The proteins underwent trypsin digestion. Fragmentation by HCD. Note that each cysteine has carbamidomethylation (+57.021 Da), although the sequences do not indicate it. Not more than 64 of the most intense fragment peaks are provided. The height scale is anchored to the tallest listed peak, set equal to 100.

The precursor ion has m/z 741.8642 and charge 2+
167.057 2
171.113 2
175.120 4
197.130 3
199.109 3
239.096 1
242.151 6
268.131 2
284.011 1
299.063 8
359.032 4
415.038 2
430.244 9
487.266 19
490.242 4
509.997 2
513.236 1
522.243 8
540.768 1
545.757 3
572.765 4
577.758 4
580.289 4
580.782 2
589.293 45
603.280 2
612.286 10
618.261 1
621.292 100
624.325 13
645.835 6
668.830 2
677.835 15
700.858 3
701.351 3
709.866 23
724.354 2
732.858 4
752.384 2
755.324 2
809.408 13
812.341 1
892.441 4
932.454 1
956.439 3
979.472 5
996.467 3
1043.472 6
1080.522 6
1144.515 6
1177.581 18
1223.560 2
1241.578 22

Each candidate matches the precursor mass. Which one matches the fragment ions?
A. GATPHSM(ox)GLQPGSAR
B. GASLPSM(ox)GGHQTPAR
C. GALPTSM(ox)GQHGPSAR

Choice C, GALPTSM(ox)GQHGPSAR.

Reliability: high, 99%
Peak annotations: {"y1": 175.120, "y4": 430.244, "y5": 487.266, "y6": 624.325, "y7": 752.384, "y8": 809.408, "y9": 956.439, "y10": 1043.472, "y10^2": 522.243, "y11": 1144.515, "y11^2": 572.765, "y12": 1241.578, "y12^2": 621.292, "y13^2": 677.835, "b3": 242.151, "b10": 996.467, "y9-64": 892.441, "y10-64": 979.472, "y10-64^2": 490.242, "y10-18^2": 513.236, "y11-64": 1080.522, "y11-64^2": 540.768, "y12-64": 1177.581, "y12-18": 1223.560, "y12-64^2": 589.293, "y12-18^2": 612.286, "y13-64^2": 645.835, "y13-18^2": 668.830, "precursor-64^2": 709.866, "precursor-18^2": 732.858, "internal PT-28": 171.113, "internal PT": 199.109, "internal PTSM(ox)GQ": 618.261}